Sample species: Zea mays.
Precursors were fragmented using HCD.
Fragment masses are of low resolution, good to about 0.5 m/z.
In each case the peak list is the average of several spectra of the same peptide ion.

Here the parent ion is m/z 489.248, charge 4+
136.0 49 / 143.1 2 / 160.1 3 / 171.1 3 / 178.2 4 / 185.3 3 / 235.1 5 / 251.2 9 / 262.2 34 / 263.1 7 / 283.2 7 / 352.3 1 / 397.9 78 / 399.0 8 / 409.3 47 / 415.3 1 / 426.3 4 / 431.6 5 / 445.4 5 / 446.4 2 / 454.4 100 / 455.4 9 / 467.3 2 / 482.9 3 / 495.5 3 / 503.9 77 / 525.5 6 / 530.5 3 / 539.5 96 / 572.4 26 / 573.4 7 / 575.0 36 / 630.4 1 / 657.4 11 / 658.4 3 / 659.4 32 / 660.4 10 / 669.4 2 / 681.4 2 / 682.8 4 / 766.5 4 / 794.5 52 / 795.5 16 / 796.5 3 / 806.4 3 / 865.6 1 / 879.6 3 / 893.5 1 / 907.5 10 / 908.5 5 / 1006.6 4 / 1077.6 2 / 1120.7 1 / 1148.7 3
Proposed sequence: LEREEHLVAAFSYFDK, 0.99
Elemental formula: C90H132N22O27 | Backbone bonds with an ion: 10 of 15
Ion assignments:
y2: 262.2
y3: 409.3
y4: 572.4
y5: 659.4
y6: 806.4
b5: 657.4
b6: 794.5
b6^2: 397.9
b7: 907.5
b7^2: 454.4
b8: 1006.6
b8^2: 503.9
b9: 1077.6
b9^2: 539.5
b10: 1148.7
b10^2: 575.0
b9-H2O^2: 530.5
a6: 766.5
a7: 879.6
imm. Y: 136.0
y4 isotope: 573.4
b5 isotope: 658.4
y5 isotope: 660.4
b6 isotope: 795.5
b7 isotope: 908.5